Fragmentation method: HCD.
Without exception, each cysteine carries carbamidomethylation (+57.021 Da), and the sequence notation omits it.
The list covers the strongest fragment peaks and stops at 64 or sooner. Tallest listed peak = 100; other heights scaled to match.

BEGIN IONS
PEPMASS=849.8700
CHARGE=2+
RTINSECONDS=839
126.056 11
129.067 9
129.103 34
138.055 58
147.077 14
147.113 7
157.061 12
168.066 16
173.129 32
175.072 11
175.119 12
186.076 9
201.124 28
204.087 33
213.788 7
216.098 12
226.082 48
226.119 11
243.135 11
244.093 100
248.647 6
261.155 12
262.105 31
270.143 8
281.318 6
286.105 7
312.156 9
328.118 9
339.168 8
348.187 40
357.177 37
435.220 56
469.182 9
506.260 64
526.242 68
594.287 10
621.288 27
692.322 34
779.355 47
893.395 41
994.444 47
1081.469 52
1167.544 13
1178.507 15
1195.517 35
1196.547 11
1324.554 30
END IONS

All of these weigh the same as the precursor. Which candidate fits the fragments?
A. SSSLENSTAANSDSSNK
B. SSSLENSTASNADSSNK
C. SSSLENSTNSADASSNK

Which one? C, SSSLENSTNSADASSNK. The number of matched b and y ions is 11 for A, 12 for B and 15 for C.

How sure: 99%
Fragment ions:
147.113	y(1) +K
261.155	y(2) +N
348.187	y(3) +S
435.220	y(4) +S
506.260	y(5) +A
621.288	y(6) +D
692.322	y(7) +A
779.355	y(8) +S
893.395	y(9) +N
994.444	y(10) +T
1081.469	y(11) +S
1195.517	y(12) +N
1324.554	y(13) +E
175.072	b(2) +SS
262.105	b(3) +S
129.103	y(1)-H2O
1178.507	y(12)-NH3
157.061	b(2)-H2O
244.093	b(3)-H2O
357.177	b(4)-H2O
147.077	a(2)
173.129	internal SL-CO
201.124	internal SL
216.098	internal TN
243.135	internal LE